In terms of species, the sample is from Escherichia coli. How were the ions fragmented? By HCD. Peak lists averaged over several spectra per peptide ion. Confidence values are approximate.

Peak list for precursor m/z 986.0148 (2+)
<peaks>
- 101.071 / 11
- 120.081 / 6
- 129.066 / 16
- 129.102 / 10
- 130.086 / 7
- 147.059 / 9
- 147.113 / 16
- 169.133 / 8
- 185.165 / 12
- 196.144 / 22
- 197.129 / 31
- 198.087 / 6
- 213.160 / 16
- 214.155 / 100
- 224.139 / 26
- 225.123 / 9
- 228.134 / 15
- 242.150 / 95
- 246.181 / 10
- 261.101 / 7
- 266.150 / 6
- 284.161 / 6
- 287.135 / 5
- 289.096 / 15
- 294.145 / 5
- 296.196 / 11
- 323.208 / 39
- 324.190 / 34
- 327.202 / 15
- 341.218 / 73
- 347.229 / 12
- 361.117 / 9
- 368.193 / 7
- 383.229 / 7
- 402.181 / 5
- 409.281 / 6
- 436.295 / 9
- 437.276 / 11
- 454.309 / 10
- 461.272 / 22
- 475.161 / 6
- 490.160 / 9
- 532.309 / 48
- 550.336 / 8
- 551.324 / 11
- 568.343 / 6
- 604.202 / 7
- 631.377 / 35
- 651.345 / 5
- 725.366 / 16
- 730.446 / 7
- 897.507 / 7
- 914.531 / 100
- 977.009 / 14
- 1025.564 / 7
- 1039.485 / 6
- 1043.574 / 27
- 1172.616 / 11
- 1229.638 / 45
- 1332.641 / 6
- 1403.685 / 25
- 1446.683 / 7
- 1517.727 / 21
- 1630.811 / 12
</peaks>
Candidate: AIGGGVLEALM(+15.99)MLMHQGVK - doubtful, 35%; AIGGGVLEALMM(+15.99)LMHQGVK - doubtful, 30%; AIGGGVLEALMMLM(+15.99)HQGVK - doubtful, 20%
Source protein: Uncharacterized protein YqeB (yqeB, Q46808)
Fragment annotation, assuming the first: 214.155 = a3+, 242.150 = b3+, 224.139 = b3-H2O+, 147.113 = y1+, 228.134 = int(IGG), 327.202 = int(GGVL), 977.009 = precursor-H2O++, 101.071 = imm Q, 129.102 = y1-H2O+, 246.181 = y2+, 550.336 = b7-H2O+, 130.086 = y1-NH3+, 568.343 = b7+